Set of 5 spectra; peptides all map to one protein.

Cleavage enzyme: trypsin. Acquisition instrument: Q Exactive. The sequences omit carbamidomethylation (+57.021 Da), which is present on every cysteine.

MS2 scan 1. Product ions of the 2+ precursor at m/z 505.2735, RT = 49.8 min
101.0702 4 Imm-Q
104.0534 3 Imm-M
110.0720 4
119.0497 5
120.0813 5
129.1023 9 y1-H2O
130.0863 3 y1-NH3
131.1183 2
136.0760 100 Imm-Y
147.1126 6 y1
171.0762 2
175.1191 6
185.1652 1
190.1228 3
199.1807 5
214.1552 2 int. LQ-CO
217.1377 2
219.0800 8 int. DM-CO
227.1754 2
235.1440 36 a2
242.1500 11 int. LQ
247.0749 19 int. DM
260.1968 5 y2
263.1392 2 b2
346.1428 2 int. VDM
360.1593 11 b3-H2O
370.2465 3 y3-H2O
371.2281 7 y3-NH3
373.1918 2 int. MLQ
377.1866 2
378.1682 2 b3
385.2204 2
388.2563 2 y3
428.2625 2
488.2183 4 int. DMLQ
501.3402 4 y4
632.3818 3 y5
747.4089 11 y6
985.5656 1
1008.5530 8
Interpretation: YVDMLQIK [0.99]

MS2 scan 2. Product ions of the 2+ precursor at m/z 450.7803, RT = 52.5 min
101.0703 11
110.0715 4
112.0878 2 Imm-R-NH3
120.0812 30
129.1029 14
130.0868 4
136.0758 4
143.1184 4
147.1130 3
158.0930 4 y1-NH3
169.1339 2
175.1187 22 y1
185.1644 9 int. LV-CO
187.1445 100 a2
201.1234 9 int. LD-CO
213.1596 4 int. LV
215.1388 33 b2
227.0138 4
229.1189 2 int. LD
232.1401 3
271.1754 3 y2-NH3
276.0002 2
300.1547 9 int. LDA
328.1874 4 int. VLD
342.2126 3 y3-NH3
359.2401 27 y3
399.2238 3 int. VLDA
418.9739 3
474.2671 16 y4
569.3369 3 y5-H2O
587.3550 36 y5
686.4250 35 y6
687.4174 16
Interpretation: TLVLDALR [0.99]

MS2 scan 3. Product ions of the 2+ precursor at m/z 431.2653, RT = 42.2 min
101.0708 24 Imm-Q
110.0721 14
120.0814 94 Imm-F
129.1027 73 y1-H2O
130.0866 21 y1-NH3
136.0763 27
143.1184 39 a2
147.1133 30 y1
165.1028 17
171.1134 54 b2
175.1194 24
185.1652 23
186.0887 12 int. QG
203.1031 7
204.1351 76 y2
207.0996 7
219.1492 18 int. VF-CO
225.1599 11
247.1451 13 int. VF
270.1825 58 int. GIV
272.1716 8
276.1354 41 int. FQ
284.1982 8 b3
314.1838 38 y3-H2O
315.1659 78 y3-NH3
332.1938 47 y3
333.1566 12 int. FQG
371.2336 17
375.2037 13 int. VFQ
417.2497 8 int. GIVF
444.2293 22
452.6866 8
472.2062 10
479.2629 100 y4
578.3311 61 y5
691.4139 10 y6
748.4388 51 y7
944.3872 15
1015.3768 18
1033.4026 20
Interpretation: IGIVFQGK [0.99]

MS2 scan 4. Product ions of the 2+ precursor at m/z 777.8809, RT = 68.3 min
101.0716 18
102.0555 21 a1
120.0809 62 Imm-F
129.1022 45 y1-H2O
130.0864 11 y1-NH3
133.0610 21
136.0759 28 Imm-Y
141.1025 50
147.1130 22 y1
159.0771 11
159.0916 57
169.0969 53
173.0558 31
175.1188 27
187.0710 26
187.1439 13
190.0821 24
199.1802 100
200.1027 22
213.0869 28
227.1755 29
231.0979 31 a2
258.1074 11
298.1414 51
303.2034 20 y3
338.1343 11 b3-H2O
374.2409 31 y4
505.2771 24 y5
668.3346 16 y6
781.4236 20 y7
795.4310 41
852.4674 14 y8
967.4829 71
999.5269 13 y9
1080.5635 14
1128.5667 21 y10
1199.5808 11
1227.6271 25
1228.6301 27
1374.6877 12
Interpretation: EEPAEFALYMAGVK [0.99]

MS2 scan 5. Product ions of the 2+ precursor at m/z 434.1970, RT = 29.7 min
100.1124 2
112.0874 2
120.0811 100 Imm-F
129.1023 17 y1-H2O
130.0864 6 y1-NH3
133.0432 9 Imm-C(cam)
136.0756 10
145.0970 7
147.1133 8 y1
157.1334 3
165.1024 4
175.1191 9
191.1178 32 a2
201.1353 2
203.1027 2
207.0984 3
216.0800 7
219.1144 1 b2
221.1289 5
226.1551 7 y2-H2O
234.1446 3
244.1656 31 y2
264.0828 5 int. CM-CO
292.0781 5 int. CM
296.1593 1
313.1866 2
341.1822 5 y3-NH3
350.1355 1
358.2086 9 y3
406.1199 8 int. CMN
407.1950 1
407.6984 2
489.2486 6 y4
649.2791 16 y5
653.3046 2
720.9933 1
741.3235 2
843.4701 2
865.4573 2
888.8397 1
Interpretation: AFCMNPK [0.99]

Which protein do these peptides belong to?
ABC transporter, ATP-binding protein (FUT82_04210, A0A0B7GYK8, Treponema phagedenis).

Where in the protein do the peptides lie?
YVDMLQIK (409-416), AFCMNPK (440-446), TLVLDALR (463-470), IGIVFQGK (497-504), EEPAEFALYMAGVK (513-526).

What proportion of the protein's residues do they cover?
A total of 45 of 526 residues (9%).